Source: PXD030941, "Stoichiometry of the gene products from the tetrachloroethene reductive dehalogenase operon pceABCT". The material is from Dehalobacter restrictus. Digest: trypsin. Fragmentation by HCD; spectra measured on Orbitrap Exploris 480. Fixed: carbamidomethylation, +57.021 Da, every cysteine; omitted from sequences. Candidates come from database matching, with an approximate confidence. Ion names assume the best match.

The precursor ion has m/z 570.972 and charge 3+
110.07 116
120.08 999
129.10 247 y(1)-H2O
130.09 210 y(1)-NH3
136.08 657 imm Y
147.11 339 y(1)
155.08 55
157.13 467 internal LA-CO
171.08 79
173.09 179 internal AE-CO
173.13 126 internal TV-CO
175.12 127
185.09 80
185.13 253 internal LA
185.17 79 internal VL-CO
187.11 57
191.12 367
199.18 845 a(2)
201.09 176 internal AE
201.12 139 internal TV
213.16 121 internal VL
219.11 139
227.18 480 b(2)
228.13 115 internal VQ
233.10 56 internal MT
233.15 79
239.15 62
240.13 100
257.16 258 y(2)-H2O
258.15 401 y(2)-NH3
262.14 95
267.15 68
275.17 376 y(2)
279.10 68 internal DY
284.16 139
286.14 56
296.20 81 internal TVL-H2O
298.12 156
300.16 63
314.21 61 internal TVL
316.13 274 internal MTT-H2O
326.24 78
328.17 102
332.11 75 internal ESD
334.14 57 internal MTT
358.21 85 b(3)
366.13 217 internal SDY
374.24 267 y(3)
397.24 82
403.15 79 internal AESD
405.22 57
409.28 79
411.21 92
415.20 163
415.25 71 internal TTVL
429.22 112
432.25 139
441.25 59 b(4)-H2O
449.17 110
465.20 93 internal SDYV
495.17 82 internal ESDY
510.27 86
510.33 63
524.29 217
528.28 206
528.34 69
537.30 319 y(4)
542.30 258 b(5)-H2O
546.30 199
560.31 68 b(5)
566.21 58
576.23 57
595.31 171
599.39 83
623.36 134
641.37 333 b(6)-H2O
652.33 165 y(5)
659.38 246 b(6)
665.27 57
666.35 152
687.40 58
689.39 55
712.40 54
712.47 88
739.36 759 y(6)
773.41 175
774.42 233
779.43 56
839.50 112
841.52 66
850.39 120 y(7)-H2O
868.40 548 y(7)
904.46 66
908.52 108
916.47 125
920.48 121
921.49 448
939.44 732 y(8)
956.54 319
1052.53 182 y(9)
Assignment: IIMTTVLAESDYVQK [near certain]
Modified residues: none
Elemental formula: C76H127N17O25S
Protein: Stage 0 sporulation protein A homolog (GQ588_04685, A0A857DHM3)
Location: 88-102
Organism: Dehalobacter restrictus
Measured neutral mass: 1709.894 Da
Residues whose order the peaks leave open: none